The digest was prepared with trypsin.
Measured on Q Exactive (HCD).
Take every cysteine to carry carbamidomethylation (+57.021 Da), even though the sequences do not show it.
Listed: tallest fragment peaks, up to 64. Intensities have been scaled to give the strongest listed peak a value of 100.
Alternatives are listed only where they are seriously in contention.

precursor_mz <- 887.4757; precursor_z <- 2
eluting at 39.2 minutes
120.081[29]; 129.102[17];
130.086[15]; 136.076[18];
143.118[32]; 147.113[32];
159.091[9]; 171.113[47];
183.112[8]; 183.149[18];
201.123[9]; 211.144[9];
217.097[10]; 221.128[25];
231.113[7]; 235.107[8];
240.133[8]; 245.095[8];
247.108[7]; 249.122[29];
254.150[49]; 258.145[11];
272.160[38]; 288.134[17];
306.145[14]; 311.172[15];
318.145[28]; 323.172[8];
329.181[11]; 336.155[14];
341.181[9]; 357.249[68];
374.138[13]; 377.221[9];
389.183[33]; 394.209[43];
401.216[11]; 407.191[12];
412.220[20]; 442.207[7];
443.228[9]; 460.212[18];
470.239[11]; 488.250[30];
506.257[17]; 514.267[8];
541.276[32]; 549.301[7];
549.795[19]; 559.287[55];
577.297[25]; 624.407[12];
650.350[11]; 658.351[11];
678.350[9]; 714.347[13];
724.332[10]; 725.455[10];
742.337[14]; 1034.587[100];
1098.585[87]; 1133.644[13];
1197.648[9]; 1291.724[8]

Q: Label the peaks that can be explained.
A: y1 (147.113), y3 (357.249), y6 (624.407), y7 (725.455), y10 (1098.585), y10^2 (549.795), y11 (1197.648), b2 (171.113), b3 (272.160), b5 (506.257), b6 (577.297), y1-H2O (129.102), y1-NH3 (130.086), y10-CH4SO (1034.587), y13-CH4SO (1291.724), b3-H2O (254.150), b4-H2O (401.216), b5-H2O (488.250), b6-H2O (559.287), b7-H2O (658.351), a2 (143.118), a6 (549.301), int VT-H2O (183.112), int PI-CO (183.149), int VT (201.123), int PI (211.144), int FS-H2O (217.097), int TF-CO (221.128), int TF-H2O (231.113), int FS (235.107), int SAV-H2O (240.133), int PM[Oxidation] (245.095), int TF (249.122), int SAV (258.145), int FSA-H2O (288.134), int FSA (306.145), int TFS-H2O (318.145), int TFS (336.155), int PM[Oxidation]E (374.138), int TFSA (407.191), imm. F (120.081)

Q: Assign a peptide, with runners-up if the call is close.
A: AVTFSAVPM[Oxidation]ETGPIPIK
Probability correct: 99%

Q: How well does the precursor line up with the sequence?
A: Against the calculated m/z of 887.4764, the error is -0.8 ppm.

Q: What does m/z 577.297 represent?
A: Peak at m/z 577.297, assigned b6: the first 6 residues (AVTFSA), charge 1+.